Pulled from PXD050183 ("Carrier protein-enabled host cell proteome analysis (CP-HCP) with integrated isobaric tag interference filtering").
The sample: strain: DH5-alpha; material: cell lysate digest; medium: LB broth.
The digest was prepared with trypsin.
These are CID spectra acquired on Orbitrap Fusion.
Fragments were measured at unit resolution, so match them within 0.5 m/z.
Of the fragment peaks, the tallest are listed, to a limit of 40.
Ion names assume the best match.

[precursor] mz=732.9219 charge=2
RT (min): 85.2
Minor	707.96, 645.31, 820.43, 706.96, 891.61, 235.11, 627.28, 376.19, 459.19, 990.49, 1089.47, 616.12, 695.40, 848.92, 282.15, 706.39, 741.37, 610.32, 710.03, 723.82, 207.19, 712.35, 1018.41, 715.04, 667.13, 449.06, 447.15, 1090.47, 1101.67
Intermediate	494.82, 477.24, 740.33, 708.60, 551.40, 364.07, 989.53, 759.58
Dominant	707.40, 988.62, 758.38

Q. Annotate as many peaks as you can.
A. 376.19 -> y1, 610.32 -> y3, 707.40 -> y4, 820.43 -> y5, 891.61 -> y6, 988.62 -> y7, 494.82 -> y7(2+), 551.40 -> y8(2+), 616.12 -> y9(2+), 235.11 -> b2, 364.07 -> b3, 477.24 -> b4, 645.31 -> b6, 758.38 -> b7, 1089.47 -> b10, 459.19 -> b4-18, 627.28 -> b6-18, 740.33 -> b7-18, 759.58 -> b7 13C, 989.53 -> y7 13C, 1090.47 -> b10 13C

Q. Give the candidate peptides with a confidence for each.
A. SFELPALPYAK(tmt) [99%]

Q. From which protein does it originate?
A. Superoxide dismutase [Fe] (sodB, P0AGD5), residues 2 to 12.

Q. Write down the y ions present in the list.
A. y1, y3, y4, y5, y6, y7, y8 and y9.